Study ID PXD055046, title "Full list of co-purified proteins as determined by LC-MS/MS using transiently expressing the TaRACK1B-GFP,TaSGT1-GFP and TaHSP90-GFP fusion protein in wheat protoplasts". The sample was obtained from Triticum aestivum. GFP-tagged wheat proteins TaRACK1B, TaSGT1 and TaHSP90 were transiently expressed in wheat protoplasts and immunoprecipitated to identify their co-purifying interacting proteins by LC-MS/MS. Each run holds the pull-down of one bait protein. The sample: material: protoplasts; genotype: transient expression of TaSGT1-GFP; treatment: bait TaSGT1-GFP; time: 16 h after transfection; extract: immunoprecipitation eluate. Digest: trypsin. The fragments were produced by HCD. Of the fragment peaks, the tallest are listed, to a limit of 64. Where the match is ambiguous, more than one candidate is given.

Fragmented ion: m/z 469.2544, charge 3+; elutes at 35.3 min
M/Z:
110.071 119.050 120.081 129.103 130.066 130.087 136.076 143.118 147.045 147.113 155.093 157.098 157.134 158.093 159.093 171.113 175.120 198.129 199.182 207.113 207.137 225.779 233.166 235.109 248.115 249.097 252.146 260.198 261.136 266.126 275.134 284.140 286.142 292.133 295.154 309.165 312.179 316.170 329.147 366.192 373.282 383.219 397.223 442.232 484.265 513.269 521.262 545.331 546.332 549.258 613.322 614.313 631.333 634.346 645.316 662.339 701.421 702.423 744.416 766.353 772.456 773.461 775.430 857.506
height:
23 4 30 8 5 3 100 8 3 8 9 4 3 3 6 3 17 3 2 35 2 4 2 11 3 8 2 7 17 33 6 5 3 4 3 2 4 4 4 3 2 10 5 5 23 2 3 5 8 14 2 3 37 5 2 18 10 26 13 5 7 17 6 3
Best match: HQPWLIFTAHR
Reliability: 99%
Elemental formula: C67H96N20O14 | Calculated monoisotopic mass: 1404.7415 Da | Bonds covered: 8 of 10 | Neutral mass: 1404.741 Da
Annotated peaks: immonium H (110.071); immonium F (120.081); y1-NH3 (158.093); immonium W (159.093); y1 (175.120); b2-H2O (248.115); b2-NH3 (249.097); b2 (266.126); b4++ (275.134); internal PW (284.140); y2-NH3 (295.154); y2 (312.179); y5++ (316.170); y3-NH3 (366.192); y3 (383.219); internal PWL (397.223); y4 (484.265); a4 (521.262); b4 (549.258); y5-H2O (613.322); y5 (631.333); a5 (634.346); b5-NH3 (645.316); b5 (662.339); y6 (744.416); b6 (775.430); y7 (857.506)